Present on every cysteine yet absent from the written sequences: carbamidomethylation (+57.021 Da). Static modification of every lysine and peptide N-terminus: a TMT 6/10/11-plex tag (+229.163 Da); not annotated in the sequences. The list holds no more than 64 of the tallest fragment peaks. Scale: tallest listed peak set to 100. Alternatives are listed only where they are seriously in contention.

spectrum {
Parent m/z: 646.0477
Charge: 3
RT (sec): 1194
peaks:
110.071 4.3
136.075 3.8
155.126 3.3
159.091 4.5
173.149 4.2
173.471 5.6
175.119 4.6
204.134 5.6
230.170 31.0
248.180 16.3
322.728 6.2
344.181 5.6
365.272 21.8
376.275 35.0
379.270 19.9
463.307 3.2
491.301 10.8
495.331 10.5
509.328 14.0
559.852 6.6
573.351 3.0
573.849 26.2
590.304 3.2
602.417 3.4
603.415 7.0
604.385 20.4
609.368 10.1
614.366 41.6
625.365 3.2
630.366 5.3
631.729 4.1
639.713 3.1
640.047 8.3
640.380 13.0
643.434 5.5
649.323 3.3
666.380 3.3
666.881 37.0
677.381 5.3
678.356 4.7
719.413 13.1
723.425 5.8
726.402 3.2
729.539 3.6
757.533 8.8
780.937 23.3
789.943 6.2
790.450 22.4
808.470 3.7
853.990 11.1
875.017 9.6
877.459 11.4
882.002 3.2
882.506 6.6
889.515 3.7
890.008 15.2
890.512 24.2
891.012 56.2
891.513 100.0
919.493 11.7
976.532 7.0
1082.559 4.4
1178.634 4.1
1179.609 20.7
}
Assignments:
376.275  y1 +K
491.301  y2 +D
604.385  y3 +L
719.413  y4 +D
790.450  y5 +A
919.493  y6 +E
1082.559  y7 +Y
1179.609  y8 +P
590.304  y8++
322.728  b2++ +GK
757.533  b3 +I
379.270  b3++
509.328  b5++ +PY
573.849  b6++ +E
609.368  b7++ +A
666.881  b8++ +D
723.425  b9++ +L
780.937  b10++ +D
729.539  a3
640.047  p-H2O+++
640.380  p-NH3+++
136.075  immonium Y
230.170  cleaved tag
Suggested sequence: GKIPYEADLDK 99%
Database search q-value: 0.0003

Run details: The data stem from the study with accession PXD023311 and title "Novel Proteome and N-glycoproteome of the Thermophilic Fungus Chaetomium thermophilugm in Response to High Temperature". Material from Thermochaetoides thermophila was analysed. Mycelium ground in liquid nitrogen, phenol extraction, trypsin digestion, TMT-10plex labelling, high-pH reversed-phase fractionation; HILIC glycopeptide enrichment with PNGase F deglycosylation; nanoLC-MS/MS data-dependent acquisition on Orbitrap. Sample details: strain: CGMCC 3.17990; material: mycelium; medium: CCM medium; time: 3 days growth; temperature: 30, 50 and 55 °C mixed in one TMT set; fraction: 18. The digestion used trypsin. Acquisition: HCD on Q Exactive Plus.